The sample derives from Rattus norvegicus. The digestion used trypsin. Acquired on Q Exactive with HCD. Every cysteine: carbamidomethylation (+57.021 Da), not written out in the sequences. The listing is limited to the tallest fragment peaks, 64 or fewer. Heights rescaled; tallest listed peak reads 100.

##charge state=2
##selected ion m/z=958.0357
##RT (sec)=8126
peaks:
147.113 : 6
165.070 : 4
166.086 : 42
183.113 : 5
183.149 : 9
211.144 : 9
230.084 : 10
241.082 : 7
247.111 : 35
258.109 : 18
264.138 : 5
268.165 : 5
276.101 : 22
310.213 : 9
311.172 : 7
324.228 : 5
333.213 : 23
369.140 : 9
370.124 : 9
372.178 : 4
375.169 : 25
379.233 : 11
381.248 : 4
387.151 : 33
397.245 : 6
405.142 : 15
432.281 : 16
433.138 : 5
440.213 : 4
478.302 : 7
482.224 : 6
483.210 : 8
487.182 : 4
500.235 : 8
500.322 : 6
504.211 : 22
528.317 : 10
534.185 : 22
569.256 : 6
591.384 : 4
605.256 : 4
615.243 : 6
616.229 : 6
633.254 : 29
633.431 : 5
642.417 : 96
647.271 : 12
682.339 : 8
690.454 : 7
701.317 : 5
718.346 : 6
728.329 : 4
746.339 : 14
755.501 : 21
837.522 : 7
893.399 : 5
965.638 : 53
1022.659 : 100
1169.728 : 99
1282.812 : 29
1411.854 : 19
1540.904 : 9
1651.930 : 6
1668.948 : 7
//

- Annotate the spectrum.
  1022.659,y10
1169.728,y11
642.417,y6
965.638,y9
247.111,b2
387.151,QEE internal
1282.812,y12
633.254,b5
375.169,b3
333.213,y3
504.211,b4
276.101,M[+15.9949]Q internal
534.185,M[+15.9949]QEE internal
755.501,y7
1411.854,y13
258.109,QE internal
432.281,y4
405.142,M[+15.9949]QE internal
746.339,b6
1540.904,y14
310.213,PIV internal
183.149,PI-CO internal
211.144,PI internal
369.140,QEE-H2O internal
682.339,b6-CH4SO
500.235,QEEI internal
311.172,b3-CH4SO
1668.948,y15
397.245,PIVS internal
569.256,b5-CH4SO
147.113,y1
616.229,b5-NH3
1651.930,y15-NH3
718.346,a6
615.243,b5-H2O
183.113,b2-CH4SO
633.431,PILPIV internal
893.399,b7
324.228,PIL internal
268.165,GPI internal
372.178,EEI internal
440.213,b4-CH4SO
605.256,a5
381.248,GPIL internal
728.329,b6-H2O
487.182,b4-NH3

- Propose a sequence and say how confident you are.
  1) VM[+15.9949]QEEIFGPILPIVSVK: near certain

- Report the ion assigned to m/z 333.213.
  m/z 333.213, ion y3, the last 3 residues (SVK), charge 1+.

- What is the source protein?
  Aldehyde dehydrogenase family 3 member A2 (Aldh3a2, P30839), residues 327 to 343.

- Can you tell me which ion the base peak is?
  The peak at m/z 1022.659 is the ion y10, which here means the last 10 residues (GPILPIVSVK), charge 1+.